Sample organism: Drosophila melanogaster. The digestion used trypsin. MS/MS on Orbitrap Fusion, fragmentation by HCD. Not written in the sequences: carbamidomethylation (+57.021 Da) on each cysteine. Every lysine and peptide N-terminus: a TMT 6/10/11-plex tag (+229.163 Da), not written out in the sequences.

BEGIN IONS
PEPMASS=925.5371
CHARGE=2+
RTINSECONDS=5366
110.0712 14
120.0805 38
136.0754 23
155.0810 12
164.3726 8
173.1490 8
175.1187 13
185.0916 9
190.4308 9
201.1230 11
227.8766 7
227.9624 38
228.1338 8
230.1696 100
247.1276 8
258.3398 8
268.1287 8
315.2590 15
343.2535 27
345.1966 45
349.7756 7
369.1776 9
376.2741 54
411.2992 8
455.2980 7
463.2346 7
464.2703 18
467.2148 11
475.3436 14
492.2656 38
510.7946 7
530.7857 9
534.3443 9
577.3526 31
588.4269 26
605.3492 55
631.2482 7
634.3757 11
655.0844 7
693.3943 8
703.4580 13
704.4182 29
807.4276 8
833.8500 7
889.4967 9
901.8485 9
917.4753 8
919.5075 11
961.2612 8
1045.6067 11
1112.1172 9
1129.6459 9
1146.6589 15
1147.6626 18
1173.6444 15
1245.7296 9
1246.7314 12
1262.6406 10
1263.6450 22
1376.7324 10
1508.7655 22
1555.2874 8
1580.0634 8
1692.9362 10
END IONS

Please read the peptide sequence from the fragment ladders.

Precursor neutral mass is 1849.060 Da (m/z 925.5371, charge state 2+).

y-ion ladder, read starting at the C-terminus, from H2O plus a proton (19.018):
y1 376.2741: +357.2563 = K(+229.16)
y2 475.3436: +99.0695 = V
y3 588.4269: +113.0833 = L/I
y4 703.4580: +115.0311 = D
y(n) 1045.6067: +342.1487 = an unassigned stretch
y(n) 1146.6589: +101.0522 = T
y(n) 1245.7296: +99.0707 = V
Subtract the last y ion from the whole peptide (MH+): 604.34 = an unassigned stretch

b ladder, read from the N-terminal end, beginning with a proton (1.007):
b1 345.1966: +344.1893 = D with the terminal +229.16
b2 492.2656: +147.0690 = F
b3 605.3492: +113.0836 = L/I
b4 704.4182: +99.0690 = V
b(n) 919.5075: +215.0893 = a gap that fits N + T, or Q + S (order open)
b(n) 1262.6406: +343.1331 = an unassigned stretch
Gap between the last b ion and the whole peptide (MH+, less water): 569.42 = an unassigned stretch

Across the two ladders, b 919.5075 to the complement of y 1045.6067: 114.04 = tentatively N, or G + G
Across the two ladders, b 919.5075 to the complement of y 703.4580: 228.11 = a gap that fits D + L/I, or E + V, or M + P (order open)

These steps get as far as DFLVT[114.04 Da][228.11 Da]DLVK, leaving the gaps open. I and L are not distinguished.

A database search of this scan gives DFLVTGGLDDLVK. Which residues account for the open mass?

114.04 = GG (calculated 114.043)
228.11 = LD (calculated 228.111)
Calculated mass 1849.060 Da; observed 1849.060 Da.

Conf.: firm
Explained peaks: 230.17 cleaved tag, 605.35 b3, 376.27 y1, 345.20 b1, 120.08 Imm-F, 492.27 b2, 577.35 a3, 704.42 b4, 588.43 y3, 464.27 a2, 1147.66 y9 iso1, 1146.66 y9, 475.34 y2, 703.46 y4, 1246.73 y10 iso1, 919.51 b7, 1045.61 y8, 201.12 VT internal, 1262.64 b10, 1245.73 y10, 228.13 GGL internal